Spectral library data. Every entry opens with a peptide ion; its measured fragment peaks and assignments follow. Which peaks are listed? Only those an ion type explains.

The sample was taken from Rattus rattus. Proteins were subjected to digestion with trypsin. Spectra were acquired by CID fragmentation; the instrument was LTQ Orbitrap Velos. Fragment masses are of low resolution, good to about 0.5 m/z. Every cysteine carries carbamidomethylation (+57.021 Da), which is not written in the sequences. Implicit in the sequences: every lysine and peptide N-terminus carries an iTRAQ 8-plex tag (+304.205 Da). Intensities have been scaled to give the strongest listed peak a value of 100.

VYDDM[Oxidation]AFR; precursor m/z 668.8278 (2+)
797.52 = 100 b4 / 682.46 = 80 b3 / 404.41 = 77 b1 / 933.46 = 64 y7 / 540.32 = 61 y4
934.47 = 33 y7 M+1 / 798.51 = 26 b4 M+1 / 467.38 = 19 y7++ / 770.42 = 18 y6 / 305.33 = 17 y2-NH3
683.48 = 17 b3 M+1 / 567.41 = 16 b2 / 541.35 = 15 y4 M+1
Certainty: high, 95%

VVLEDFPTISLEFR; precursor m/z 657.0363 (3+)
1007.63 = 100 b6 / 860.62 = 97 b5 / 482.00 = 84 y8++ / 962.63 = 71 y8 / 1008.63 = 32 b6 M+1
503.41 = 31 b2 / 322.32 = 30 y2 / 963.62 = 30 y8 M+1 / 861.59 = 28 b5 M+1 / 451.31 = 25 y3
564.38 = 25 y4 / 473.05 = 24 y8-H2O++ / 616.49 = 23 b3 / 694.64 = 22 b10-H2O++ / 404.39 = 19 b1
703.64 = 17 b10++ / 546.49 = 16 y9-H2O++ or y4-H2O / 751.22 = 16 b11-H2O++ / 745.61 = 16 b4 / 865.54 = 16 y7
764.56 = 15 y6 / 824.76 = 15 b12++ / 1187.72 = 14 b8-H2O / 555.53 = 14 y9++ / 430.95 = 11 b5++
424.51 = 9 y7-H2O++ / 603.65 = 8 b8++ / 565.38 = 8 y4 M+1 / 866.60 = 6 y7 M+1
Certainty: very high, 99%

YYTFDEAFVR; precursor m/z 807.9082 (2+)
621.44 = 100 y5 / 1147.65 = 97 y9 / 994.60 = 70 b5 / 468.37 = 57 b1 / 1148.63 = 52 y9 M+1
984.62 = 50 y8 / 492.38 = 32 y4 / 995.61 = 27 b5 M+1 / 883.59 = 26 y7 / 603.45 = 24 a2
622.44 = 24 y5 M+1 / 631.44 = 23 b2 / 985.65 = 21 y8 M+1 / 440.40 = 20 a1 / 1123.62 = 18 b6
1194.57 = 16 b7 / 736.46 = 15 y6 / 732.53 = 10 b3 / 1341.69 = 9 b8 / 469.37 = 8 b1 M+1
714.53 = 8 b3-H2O / 884.59 = 8 y7 M+1 / 493.37 = 8 y4 M+1 / 1124.61 = 7 b6 M+1 / 1342.68 = 6 b8 M+1
1440.76 = 6 b9
Certainty: very high, 99%

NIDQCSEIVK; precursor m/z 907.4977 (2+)
647.41 = 100 b3 / 1363.68 = 67 b9 / 451.33 = 55 y1 / 1167.75 = 46 y7 / 419.34 = 42 b1
1264.59 = 40 b8 / 1151.57 = 40 b7 / 1282.65 = 32 y8 / 1150.62 = 31 y7-NH3 / 1364.75 = 29 b9 M+1
532.34 = 27 b2 / 550.35 = 26 y2 / 775.49 = 21 b4 / 1168.72 = 17 y7 M+1 / 648.45 = 17 b3 M+1
879.67 = 15 y5 / 1283.74 = 14 y8 M+1 / 663.64 = 14 y3 / 1149.61 = 14 y7-H2O / 1133.46 = 12 b7-H2O
1039.61 = 11 y6 / 1395.74 = 10 y9 / 1152.49 = 10 b7 M+1 / 504.45 = 10 a2 / 646.50 = 9 y3-NH3
935.51 = 9 b5
Certainty: very high, 99%

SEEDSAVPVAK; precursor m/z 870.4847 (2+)
1022.62 = 100 b7 / 718.65 = 97 y4 / 765.53 = 47 b4 / 1023.55 = 42 b7 M+1 / 923.56 = 34 b6
719.60 = 29 y4 M+1 / 975.76 = 27 y7 / 451.48 = 18 y1 / 905.57 = 16 b6-H2O / 522.46 = 16 y2
976.74 = 15 y7 M+1 / 817.73 = 12 y5 / 1219.71 = 11 y9 / 766.52 = 11 b4 M+1 / 1218.70 = 11 b9
924.55 = 10 b6 M+1 / 1289.69 = 10 b10 / 521.42 = 10 b2 / 650.47 = 9 b3 / 994.65 = 8 a7
1004.61 = 8 b7-H2O / 1090.73 = 8 y8 / 1290.71 = 7 b10 M+1 / 834.57 = 6 b5-H2O
Certainty: very high, 99%

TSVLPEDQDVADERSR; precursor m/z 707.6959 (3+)
416.93 = 100 y7++ / 538.41 = 77 y9++ / 529.52 = 66 y9-H2O++ / 274.23 = 59 y4++ / 592.39 = 45 b3
858.77 = 43 y15++ / 1046.63 = 39 b7 / 547.32 = 38 y4 / 574.39 = 35 b3-H2O / 832.47 = 31 y7
644.35 = 31 y5-H2O / 1574.81 = 24 b12 / 716.38 = 20 y6-NH3 / 931.57 = 20 b6 / 1289.68 = 19 b9
1047.59 = 19 b7 M+1 / 765.34 = 19 y13++ / 930.62 = 18 b14++ / 705.58 = 18 b4
Certainty: very high, 99%